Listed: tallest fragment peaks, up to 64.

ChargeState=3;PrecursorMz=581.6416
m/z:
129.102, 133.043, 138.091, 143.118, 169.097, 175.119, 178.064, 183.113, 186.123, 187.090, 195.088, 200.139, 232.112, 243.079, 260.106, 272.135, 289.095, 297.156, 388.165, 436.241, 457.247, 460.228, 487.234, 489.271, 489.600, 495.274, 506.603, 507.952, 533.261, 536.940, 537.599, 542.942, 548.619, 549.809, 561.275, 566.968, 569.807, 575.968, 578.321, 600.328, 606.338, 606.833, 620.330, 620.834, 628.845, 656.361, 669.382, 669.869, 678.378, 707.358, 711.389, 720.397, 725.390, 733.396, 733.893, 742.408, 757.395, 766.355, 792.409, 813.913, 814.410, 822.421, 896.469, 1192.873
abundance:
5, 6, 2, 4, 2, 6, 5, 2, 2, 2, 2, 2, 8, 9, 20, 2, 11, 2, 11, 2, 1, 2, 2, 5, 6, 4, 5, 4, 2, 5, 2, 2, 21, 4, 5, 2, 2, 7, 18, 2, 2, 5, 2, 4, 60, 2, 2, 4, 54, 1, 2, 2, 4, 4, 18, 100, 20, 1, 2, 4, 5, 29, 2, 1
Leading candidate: VC(cam)QVTGK(cam)RPVTGNNR
Match confidence: fairly confident, 90%
Modified residues: carbamidomethylation on C2 and carbamidomethylation on K7; Matched intensity: 81%; Bond coverage: 11 of 14; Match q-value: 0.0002
Peak assignments: y13++ = 742.41, y11++ = 628.85, y12++ = 678.38, y14++ = 822.42, y14+++ = 548.62, b2 = 260.11, y7 = 757.40, y10++ = 578.32, y13-NH3++ = 733.89, int C(cam)Q = 289.10, b3 = 388.17, a2 = 232.11, precursor-NH3+++ = 575.97, imm(C(cam)) = 133.04, y1 = 175.12, y14-NH3++ isotope = 814.41, y5 = 561.28, y12-NH3++ = 669.87, y13-H2O++ = 733.40, y13+++ = 495.27, y14-NH3++ = 813.91, y9++ = 549.81, y10-NH3++ = 569.81, y11-NH3++ = 620.33, y8-NH3 = 896.47, b4 = 487.23, y2-NH3 = 272.14, y4 = 460.23, y8++ = 457.25

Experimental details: Peptides were produced with trypsin as the protease. How were the ions fragmented? By HCD.